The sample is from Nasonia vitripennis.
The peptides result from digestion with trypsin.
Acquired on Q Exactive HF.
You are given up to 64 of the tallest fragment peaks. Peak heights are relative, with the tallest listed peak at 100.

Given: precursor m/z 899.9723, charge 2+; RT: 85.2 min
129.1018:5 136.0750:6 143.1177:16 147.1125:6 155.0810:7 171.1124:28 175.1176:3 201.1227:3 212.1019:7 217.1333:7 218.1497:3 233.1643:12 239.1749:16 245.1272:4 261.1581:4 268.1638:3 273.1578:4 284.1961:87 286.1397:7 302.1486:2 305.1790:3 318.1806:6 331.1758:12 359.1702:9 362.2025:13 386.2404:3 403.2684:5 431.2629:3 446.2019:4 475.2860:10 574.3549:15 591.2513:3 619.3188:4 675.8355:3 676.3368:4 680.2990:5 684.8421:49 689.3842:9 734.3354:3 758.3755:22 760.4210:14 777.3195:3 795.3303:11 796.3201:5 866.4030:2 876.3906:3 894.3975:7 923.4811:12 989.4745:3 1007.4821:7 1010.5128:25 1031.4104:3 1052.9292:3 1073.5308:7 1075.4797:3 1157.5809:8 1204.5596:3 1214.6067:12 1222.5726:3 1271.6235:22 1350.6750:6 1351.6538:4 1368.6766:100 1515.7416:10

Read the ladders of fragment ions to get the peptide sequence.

The precursor has m/z 899.9723 and charge 2+, which gives a neutral mass of 1797.930 Da.

The y ions, taken from the C-terminus, build up from water plus a proton (19.018):
y1 147.1125: +128.0947 = K
y2 218.1497: +71.0372 = A
y3 305.1790: +87.0293 = S
y4 362.2025: +57.0235 = G
y5 475.2860: +113.0835 = L/I
y6 574.3549: +99.0689 = V
y7 689.3842: +115.0293 = D
y8 760.4210: +71.0368 = A
y9 923.4811: +163.0601 = Y
y10 1010.5128: +87.0317 = S
y11 1157.5809: +147.0681 = F
y12 1214.6067: +57.0258 = G
y13 1271.6235: +57.0168 = G
y14 1368.6766: +97.0531 = P
y15 1515.7416: +147.0650 = F
From the last y ion up to MH+: 283.20 = an unresolved gap

b series, N-terminal end first, starting from the mass of a proton (1.007):
b2 171.1124: +170.1051 = possibly A + V, or G + L/I
b3 284.1961: +113.0837 = L/I
b4 431.2629: +147.0668 = F

Together the steps give [170.1051 Da]LFPGGFSYADVLGSAK, with each open stretch written as its mass. Any L could be I.

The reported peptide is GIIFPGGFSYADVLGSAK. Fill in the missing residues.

170.1051 = GI (calculated 170.106)
Its calculated mass is 1797.930 Da, and the precursor gives 1797.930.

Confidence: 99%
Fragment assignments:
129.10,y1-18
136.08,Y immonium
143.12,a2
147.11,y1
155.08,PG internal
171.11,b2
201.12,y2-17
212.10,PGG internal
217.13,FP-28 internal
218.15,y2
233.16,IF-28 internal
245.13,FP internal
261.16,IF internal
284.20,b3
286.14,ADV internal
302.15,FPG internal
305.18,y3
359.17,FPGG internal
362.20,y4
403.27,a4
431.26,b4
446.20,PGGFS internal
475.29,y5
574.35,y6
675.84,y14-18^2+
676.34,y14-18^2+ isotope
684.84,y14^2+
689.38,y7
758.38,y15^2+
760.42,y8
923.48,y9
1010.51,y10
1157.58,y11
1214.61,y12
1271.62,y13
1350.68,y14-18
1351.65,y14-17
1368.68,y14
1515.74,y15